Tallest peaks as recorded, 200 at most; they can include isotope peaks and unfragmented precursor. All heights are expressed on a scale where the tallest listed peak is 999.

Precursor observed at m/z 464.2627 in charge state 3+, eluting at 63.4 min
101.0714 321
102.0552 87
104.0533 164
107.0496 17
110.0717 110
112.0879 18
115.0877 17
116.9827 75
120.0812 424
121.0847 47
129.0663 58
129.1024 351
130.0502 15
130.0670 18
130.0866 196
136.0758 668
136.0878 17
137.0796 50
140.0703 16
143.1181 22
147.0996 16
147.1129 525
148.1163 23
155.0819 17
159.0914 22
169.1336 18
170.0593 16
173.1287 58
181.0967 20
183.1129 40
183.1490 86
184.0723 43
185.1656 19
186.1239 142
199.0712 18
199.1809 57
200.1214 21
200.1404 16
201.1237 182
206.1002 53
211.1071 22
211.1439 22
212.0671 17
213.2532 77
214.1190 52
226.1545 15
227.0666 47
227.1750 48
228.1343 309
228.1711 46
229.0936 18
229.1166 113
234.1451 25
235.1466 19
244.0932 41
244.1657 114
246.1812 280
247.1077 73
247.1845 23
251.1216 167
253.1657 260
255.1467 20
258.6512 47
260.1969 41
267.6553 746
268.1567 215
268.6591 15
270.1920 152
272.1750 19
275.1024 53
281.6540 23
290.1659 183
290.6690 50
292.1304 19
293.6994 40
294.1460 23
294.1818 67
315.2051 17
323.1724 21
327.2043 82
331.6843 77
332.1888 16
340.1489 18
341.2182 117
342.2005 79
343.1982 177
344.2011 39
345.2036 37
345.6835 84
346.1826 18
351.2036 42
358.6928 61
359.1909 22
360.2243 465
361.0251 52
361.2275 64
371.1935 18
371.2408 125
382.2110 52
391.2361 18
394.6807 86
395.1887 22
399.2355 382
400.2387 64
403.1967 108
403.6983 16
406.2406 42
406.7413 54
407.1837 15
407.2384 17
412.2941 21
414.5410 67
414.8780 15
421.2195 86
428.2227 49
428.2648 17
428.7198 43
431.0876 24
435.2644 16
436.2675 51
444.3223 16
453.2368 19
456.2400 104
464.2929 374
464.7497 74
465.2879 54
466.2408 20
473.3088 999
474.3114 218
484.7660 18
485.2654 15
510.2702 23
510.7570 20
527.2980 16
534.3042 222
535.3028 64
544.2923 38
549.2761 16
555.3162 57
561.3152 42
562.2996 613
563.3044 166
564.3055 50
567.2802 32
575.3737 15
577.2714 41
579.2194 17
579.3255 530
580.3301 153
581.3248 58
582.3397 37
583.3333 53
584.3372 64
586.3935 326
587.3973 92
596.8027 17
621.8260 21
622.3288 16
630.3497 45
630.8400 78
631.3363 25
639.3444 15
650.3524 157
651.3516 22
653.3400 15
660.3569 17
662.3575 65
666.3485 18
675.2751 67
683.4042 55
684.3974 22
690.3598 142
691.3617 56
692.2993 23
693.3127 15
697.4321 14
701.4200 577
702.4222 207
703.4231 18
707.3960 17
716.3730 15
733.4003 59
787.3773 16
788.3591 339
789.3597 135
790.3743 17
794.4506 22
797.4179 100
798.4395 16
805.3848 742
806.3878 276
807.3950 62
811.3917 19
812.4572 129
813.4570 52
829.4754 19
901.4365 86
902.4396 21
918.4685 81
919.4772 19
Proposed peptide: LREYQDLLNVK [99%]
PTMs: none
Calculated mass: 1389.7616 Da
Precursor error: +3.3 ppm
Share of listed intensity explained: 63%
Termini: one end was not made by the enzyme
Labelled peaks:
| m/z | ion |
|---|---|
| 473.3088 | y4+ |
| 805.3848 | b6+ |
| 136.0758 | imm. Y |
| 562.2996 | b4+ |
| 701.4200 | y6+ |
| 147.1129 | y1+ |
| 360.2243 | y3+ |
| 399.2355 | b3+ |
| 129.1024 | y1-H2O+ |
| 788.3591 | b6-NH3+ |
| 586.3935 | y5+ |
| 101.0714 | imm. Q |
| 228.1343 | int LN |
| 246.1812 | y2+ |
| 806.3878 | b6+ M+1 |
| 253.1657 | b2-NH3+ |
| 534.3042 | a4+ |
| 474.3114 | y4+ M+1 |
| 702.4222 | y6+ M+1 |
| 130.0866 | y1-NH3+ |
| 201.1237 | int DL-CO |
| 343.1982 | y3-NH3+ |
| 563.3044 | b4+ M+1 |
| 270.1920 | b2+ |
| 690.3598 | b5+ |
| 186.1239 | int NV-CO |
| 789.3597 | b6-NH3+ M+1 |
| 812.4572 | y7-NH3+ |
| 371.2408 | a3+ |
| 341.2182 | int LLN |
| 229.1166 | int DL |
| 403.1967 | b6++ |
| 587.3973 | y5+ M+1 |
| 102.0552 | imm. E |
| 394.6807 | b6-NH3++ |
| 901.4365 | b7-NH3+ |
| 345.6835 | b5++ |
| 327.2043 | int LNV |
| 918.4685 | b7+ |
| 342.2005 | int DLL |
| 630.8400 | y10-NH3++ |
| 361.2275 | y3+ M+1 |
| 535.3028 | a4+ M+1 |
| 400.2387 | b3+ M+1 |
| 807.3950 | b6+ M+2 |
| 199.1809 | int LL-CO |
| 691.3617 | b5+ M+1 |
| 683.4042 | y6-H2O+ |
| 214.1190 | int NV |
| 813.4570 | y7-NH3+ M+1 |
| 382.2110 | b3-NH3+ |
| 564.3055 | b4+ M+2 |
| 137.0796 | imm. Y M+1 |
| 227.1750 | int LL |
| 228.1711 | y2-H2O+ |
| 406.2406 | y7-H2O++ |
| 577.2714 | int REYQ |
| 244.0932 | int QD |
| 293.6994 | y5++ |
| 344.2011 | y3-NH3+ M+1 |
| 544.2923 | b4-H2O+ |
| 631.3363 | y10-NH3++ M+1 |
| 281.6540 | b4++ |
| 247.1845 | y2+ M+1 |
| 148.1163 | y1+ M+1 |
| 684.3974 | y6-NH3+ |
| 902.4396 | b7-NH3+ M+1 |
| 200.1214 | b3++ |
| 919.4772 | b7+ M+1 |
| 829.4754 | y7+ |
| 292.1304 | int YQ |
| 112.0879 | imm. R-NH3 |
| 703.4231 | y6+ M+2 |
| 346.1826 | b5++ M+1 |
| 200.1404 | int LN-CO |
| 787.3773 | b6-H2O+ |
| 403.6983 | b6++ M+1 |
| 639.3444 | y10++ |

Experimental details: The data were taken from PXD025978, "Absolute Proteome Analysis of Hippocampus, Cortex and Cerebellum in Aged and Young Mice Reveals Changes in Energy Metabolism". The sample originates from Mus musculus. Recorded for this sample: strain: C57BL/10J; extract: SDS lysate, MED FASP LysC and trypsin digest. Protease for the digest: trypsin. Fragmentation was carried out by HCD, with Q Exactive HF as the instrument.